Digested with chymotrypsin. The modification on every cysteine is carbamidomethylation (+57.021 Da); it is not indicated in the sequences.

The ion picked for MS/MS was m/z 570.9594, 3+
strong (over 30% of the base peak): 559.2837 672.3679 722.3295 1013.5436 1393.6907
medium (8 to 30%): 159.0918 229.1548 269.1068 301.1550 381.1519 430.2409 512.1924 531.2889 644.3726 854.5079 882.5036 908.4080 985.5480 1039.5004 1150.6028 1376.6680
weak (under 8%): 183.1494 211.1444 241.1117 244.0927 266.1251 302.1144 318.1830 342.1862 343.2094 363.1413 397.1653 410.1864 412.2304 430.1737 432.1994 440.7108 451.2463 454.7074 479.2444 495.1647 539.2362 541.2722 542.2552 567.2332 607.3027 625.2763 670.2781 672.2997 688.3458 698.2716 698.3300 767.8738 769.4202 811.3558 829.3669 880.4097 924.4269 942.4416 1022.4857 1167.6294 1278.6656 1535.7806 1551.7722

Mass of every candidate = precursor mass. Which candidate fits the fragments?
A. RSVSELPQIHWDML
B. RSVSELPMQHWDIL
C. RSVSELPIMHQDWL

Pick C, RSVSELPIMHQDWL. Looking at matched b and y ions, we get 7 for A, 7 for B and 15 for C.

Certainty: 99%
Matched peaks: b5 at 559.28 | b6 at 672.37 | b12 at 1393.69 | internal PIMHQD at 722.33 | b9 at 1013.54 | imm(W) at 159.09 | a5 at 531.29 | a6 at 644.37 | b8 at 882.50 | internal HQD at 381.15 | internal MHQD at 512.19 | b10 at 1150.60 | a9 at 985.55 | b12-NH3 at 1376.67 | a8 at 854.51 | y8 at 1039.50 | internal MH at 269.11 | b4 at 430.24 | b4-H2O at 412.23 | internal HQ at 266.13 | internal LP-CO at 183.15 | b11 at 1278.67 | internal MHQ at 397.17 | b3 at 343.21 | internal PIMH at 479.24 | internal PIMHQ at 607.30 | y5 at 698.33 | b7 at 769.42 | y6 at 829.37 | y6-H2O at 811.36 | internal LP at 211.14 | internal HQDW at 567.23 | b5-NH3 at 542.26 | y7 at 942.44 | b12-H2O++ at 688.35 | y8-NH3 at 1022.49 | internal QDW at 430.17 | internal MH-CO at 241.11 | internal DW at 302.11 | y2 at 318.18 | b5-H2O at 541.27 | internal QD at 244.09 | internal PIM at 342.19